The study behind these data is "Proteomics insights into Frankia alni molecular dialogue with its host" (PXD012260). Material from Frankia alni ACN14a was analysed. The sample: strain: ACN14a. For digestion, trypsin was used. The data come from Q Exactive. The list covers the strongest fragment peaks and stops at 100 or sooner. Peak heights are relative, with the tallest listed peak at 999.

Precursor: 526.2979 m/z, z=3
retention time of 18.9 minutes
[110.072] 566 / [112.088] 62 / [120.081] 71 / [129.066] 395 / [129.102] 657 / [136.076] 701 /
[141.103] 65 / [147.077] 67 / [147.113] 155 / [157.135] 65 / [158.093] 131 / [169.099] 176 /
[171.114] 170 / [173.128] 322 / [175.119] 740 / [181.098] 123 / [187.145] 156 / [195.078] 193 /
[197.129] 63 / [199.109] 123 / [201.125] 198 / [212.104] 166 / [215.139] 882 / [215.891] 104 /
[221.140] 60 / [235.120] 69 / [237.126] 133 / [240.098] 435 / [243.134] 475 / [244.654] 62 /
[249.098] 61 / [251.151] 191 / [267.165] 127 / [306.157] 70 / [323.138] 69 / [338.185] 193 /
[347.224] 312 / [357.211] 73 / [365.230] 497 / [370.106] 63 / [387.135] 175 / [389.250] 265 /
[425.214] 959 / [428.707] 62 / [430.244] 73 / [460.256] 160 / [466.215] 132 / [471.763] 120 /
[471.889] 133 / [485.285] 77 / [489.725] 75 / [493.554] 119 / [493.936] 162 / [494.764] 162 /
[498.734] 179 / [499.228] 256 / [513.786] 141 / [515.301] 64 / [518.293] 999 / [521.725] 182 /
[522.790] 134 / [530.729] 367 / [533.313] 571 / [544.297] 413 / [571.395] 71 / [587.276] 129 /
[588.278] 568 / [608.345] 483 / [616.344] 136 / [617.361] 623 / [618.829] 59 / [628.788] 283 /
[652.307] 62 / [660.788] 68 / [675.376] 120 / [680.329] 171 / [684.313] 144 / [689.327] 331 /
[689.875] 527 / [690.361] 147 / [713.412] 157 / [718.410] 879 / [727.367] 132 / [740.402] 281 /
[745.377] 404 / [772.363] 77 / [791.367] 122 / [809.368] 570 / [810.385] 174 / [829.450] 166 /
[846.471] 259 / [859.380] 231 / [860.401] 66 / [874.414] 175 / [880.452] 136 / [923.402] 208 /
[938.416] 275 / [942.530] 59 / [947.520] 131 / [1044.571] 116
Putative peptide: KVHPAPTQTVETLR - 0.99
Modified residues: none
Chemical formula: C69H117N21O21
Precursor mass error: -0.9 ppm
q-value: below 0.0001
Organism: Frankia alni
Observed mass: 1575.872 Da
Identified fragments:
* 110.07 = immonium H
* 112.09 = immonium R-NH3
* 158.09 = y1-NH3
* 175.12 = y1
* 267.17 = b5^2
* 306.16 = internal-HPA
* 347.22 = b3-H2O
* 357.21 = b7-H2O^2
* 365.23 = b3
* 389.25 = y3
* 430.24 = b8^2
* 471.76 = b9-H2O^2
* 513.79 = y9-H2O^2
* 515.30 = b5-H2O
* 518.29 = y4
* 522.79 = y9^2
* 533.31 = b5
* 617.36 = y5
* 713.41 = b7-H2O
* 718.41 = y6
* 829.45 = y7-NH3
* 846.47 = y7
* 942.53 = b9-H2O
* 947.52 = y8
* 1044.57 = y9